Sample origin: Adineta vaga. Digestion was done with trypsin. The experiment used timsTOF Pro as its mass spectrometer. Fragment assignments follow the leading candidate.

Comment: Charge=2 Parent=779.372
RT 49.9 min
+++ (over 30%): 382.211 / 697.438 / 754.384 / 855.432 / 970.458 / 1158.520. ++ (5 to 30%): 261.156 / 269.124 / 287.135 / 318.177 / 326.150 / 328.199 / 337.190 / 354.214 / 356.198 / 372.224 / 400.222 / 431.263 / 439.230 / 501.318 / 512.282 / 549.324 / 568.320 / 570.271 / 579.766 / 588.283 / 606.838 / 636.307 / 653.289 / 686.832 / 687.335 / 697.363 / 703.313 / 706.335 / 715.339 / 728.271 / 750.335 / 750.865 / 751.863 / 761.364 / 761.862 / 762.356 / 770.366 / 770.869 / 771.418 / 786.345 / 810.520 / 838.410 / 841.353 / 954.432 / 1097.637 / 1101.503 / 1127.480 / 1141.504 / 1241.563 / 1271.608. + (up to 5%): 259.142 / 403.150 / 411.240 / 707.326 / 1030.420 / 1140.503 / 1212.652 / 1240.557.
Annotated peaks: 261.156 -> y2 +NK, 318.177 -> y3 +G, 431.263 -> y4 +L, 568.320 -> y5 +H, 697.363 -> y6 +E, 754.384 -> y7 +G, 855.432 -> y8 +T, 970.458 -> y9 +D, 1101.503 -> y10 +M, 1158.520 -> y11 +G, 579.766 -> y11++, 1271.608 -> y12 +L, 636.307 -> y12++, 686.832 -> y13++ +T, 715.339 -> y14++ +G, 750.865 -> y15++ +A, 287.135 -> b4, 400.222 -> b5 +L, 588.283 -> b7 +GM, 703.313 -> b8 +D, 1127.480 -> b12, 1240.557 -> b13 +L, 838.410 -> y8-NH3, 1140.503 -> y11-H2O, 1141.504 -> y11-NH3, 706.335 -> y14-H2O++, 269.124 -> b4-H2O, 382.211 -> b5-H2O, 439.230 -> b6-H2O, 570.271 -> b7-H2O, 786.345 -> b9-H2O, 259.142 -> a4, 372.224 -> a5, 770.366 -> precursor-H2O++, 403.150 -> int(DTGE), 687.335 -> y13++ isotope, 770.869 -> precursor-H2O++ isotope, 1241.563 -> b13 isotope
Top hit: GAGTLGMDTGEHLGNK
Est. probability: 0.99
Next best: none close
PTMs: none; Monoisotopic mass: 1556.7253 Da; Bonds covered: 14 of 15; Specificity: one end was not made by the enzyme